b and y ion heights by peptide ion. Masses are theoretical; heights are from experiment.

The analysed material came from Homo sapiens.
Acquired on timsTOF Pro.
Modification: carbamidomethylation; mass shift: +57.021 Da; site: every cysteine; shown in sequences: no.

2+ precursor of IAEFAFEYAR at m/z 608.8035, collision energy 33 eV
409.2194|0.73 "y3"
532.2766|0.52 "b5"
538.2620|0.87 "y4"
685.3304|0.40 "y5"
756.3675|0.82 "y6"
808.3876|0.33 "b7"
903.4359|0.89 "y7"
1032.4785|0.64 "y8"
1103.5156|1.00 "y9"

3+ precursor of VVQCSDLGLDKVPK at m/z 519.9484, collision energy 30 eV
244.1656|0.62 "y2"
293.6816|0.48 "y5 2+"
343.2340|0.43 "y3"
378.7343|0.05 "y7 2+"
471.3289|0.53 "y4"
487.2333|0.37 "b4"
492.7899|0.51 "y9 2+"
536.3058|1.00 "y10 2+"
586.3559|0.65 "y5"
616.3212|0.86 "y11 2+"
680.3505|0.36 "y12 2+"
689.2923|0.36 "b6"
699.4399|0.13 "y6"
706.3661|0.26 "b13 2+"
729.8847|0.30 "y13 2+"
756.4614|0.96 "y7"
859.3978|0.33 "b8"
869.5455|0.29 "y8"
984.5724|0.31 "y9"
1071.6045|0.42 "y10"
1215.6038|0.29 "b11"
1231.6351|0.39 "y11"

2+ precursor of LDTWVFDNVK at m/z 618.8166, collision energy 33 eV
330.1660|1.00 "b3"
475.2511|0.73 "y4"
622.3195|0.84 "y5"
721.3879|0.95 "y6"
907.4672|0.67 "y7"
1123.5419|0.33 "y9"

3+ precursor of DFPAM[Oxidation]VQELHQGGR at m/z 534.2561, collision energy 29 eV
277.6433|0.61 "y5 2+"
417.2205|0.55 "y4"
462.7359|1.00 "y8 2+"
554.2794|0.28 "y5"
667.3635|0.41 "y6"
669.8328|0.73 "y12 2+"
677.2963|0.54 "b6"
796.4060|0.50 "y7"
924.4646|0.26 "y8"
1023.5330|0.14 "y9"

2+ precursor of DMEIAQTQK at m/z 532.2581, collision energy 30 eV
376.1173|1.00 "b3"
376.2191|0.91 "y3"
504.2776|0.98 "y4"
575.3148|0.79 "y5"
688.3988|0.75 "y6"
817.4414|0.73 "y7"

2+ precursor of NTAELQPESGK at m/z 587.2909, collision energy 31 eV
216.0979|0.65 "b2"
416.1776|0.48 "b4"
420.2089|0.38 "y4"
517.2617|1.00 "y5"
529.2617|0.50 "b5"
645.3203|0.61 "y6"
758.4043|0.50 "y7"
887.4469|0.63 "y8"
958.4840|0.58 "y9"
970.4476|0.54 "b9"